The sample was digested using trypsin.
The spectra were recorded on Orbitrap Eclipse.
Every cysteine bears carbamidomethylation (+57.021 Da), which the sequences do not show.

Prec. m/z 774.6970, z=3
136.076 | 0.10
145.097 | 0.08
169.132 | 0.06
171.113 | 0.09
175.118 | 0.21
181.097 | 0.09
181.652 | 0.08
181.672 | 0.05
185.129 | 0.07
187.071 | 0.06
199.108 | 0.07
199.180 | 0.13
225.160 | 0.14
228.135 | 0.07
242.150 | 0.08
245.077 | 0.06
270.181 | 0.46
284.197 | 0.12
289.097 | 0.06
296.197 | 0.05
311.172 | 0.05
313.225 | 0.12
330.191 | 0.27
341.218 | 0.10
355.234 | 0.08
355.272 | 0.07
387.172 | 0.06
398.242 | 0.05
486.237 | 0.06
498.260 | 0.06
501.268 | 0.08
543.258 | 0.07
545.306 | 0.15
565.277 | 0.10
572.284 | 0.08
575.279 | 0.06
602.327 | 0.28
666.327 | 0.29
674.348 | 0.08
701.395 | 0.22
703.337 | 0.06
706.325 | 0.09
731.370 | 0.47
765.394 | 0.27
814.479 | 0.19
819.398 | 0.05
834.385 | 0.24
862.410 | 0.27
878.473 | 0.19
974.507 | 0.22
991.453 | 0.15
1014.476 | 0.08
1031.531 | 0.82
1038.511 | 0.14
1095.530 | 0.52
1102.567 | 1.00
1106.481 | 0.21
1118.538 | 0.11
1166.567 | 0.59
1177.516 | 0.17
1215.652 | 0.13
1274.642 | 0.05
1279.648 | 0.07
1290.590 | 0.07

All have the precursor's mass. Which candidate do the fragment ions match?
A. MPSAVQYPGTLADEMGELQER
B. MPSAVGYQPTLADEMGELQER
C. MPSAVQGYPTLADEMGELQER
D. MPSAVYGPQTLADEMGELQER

The answer is MPSAVGYQPTLADEMGELQER, option B. How many b and y ions does each candidate match? 11 for A, 14 for B, 12 for C and 12 for D.

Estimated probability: 99%
Fragment ions: [(136.08, "immonium Y"), (175.12, "y1"), (228.14, "int AVG"), (387.17, "b4"), (486.24, "b5"), (498.26, "int PTLAD"), (543.26, "b6"), (545.31, "y4"), (575.28, "int PSAVGY"), (674.35, "y5"), (706.33, "b7"), (731.37, "y6"), (834.39, "b8"), (862.41, "y7"), (991.45, "y8"), (1014.48, "b10-18"), (1106.48, "y9"), (1177.52, "y10"), (1290.59, "y11")]